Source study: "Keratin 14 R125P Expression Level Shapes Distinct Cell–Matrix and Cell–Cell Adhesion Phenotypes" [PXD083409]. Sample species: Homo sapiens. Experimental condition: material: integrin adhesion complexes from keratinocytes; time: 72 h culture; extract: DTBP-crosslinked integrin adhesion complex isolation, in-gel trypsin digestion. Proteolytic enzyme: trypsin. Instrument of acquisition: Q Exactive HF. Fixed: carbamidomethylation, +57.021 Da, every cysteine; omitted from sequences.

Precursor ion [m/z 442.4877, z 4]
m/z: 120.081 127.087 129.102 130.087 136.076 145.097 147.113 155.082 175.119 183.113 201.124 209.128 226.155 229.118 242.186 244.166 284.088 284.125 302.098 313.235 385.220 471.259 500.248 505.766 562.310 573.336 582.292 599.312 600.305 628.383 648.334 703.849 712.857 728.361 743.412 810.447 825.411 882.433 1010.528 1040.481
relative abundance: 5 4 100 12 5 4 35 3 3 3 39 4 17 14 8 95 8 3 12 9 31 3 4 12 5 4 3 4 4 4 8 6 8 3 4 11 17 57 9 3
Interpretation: VEGDLKGPEVDIRDPK, probability 90%
Modifications: none | Matched intensity: 65% | Bonds covered: 5 of 15 | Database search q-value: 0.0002 | From protein: Neuroblast differentiation-associated protein AHNAK (AHNAK, Q09666) | Position in protein: 4618-4633 | Precursor neutral mass: 1765.922 Da | Order not shown by the fragments: V1-E2, G3-V10, I12-D14
What each peak is:
- y_1-H2O, 129.10
- y_1-NH3, 130.09
- y_1, 147.11
- a_2, 201.12
- y_2-H2O, 226.16
- b_2, 229.12
- y_2, 244.17
- int(EGD-H2O), 284.09
- int(GPE), 284.13
- int(EGD), 302.10
- int(DIR), 385.22
- int(DIRD), 500.25
- y_5, 628.38
- y_6, 743.41